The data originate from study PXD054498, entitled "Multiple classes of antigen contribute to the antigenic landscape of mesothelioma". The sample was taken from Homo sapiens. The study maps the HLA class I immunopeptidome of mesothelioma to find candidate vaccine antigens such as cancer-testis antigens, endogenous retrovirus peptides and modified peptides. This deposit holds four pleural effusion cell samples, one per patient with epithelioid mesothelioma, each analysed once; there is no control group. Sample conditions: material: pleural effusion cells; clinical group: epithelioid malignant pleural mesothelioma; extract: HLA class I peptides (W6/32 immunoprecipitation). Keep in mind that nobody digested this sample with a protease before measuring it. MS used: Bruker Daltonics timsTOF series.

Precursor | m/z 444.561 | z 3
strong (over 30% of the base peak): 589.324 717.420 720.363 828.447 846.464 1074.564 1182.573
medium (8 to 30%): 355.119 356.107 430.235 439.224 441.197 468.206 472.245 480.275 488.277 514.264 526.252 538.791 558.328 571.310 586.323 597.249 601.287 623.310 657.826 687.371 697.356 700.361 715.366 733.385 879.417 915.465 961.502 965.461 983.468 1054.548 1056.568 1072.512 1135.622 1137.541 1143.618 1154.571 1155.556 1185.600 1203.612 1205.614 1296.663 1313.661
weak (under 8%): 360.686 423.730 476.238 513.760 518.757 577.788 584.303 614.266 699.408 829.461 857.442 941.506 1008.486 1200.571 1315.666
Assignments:
b3-H2O+	355.119
b3-NH3+	356.107
y7++	423.730
b4-H2O+	468.206
y8++	480.275
y4+	488.277
y5-H2O+	571.310
y5+	589.324
b5-H2O+	597.249
y6-H2O+	699.408
y6+	717.420
y7-H2O+	828.447
y7-H2O+ 13C	829.461
y7+	846.464
b8-NH3+	983.468
y9-H2O+	1056.568
y9+	1074.564
b10-H2O+	1182.573
y10-H2O+	1185.600
b10+	1200.571
y10+	1203.612
Possible peptides:
#1 QEDLEKTRAEL, 0.99
Formula: C55H94N16O22; Theoretical neutral mass: 1330.6729 Da; Bonds covered: 8 of 10; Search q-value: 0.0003; Organism: Homo sapiens; Order not shown by the fragments: R8-E10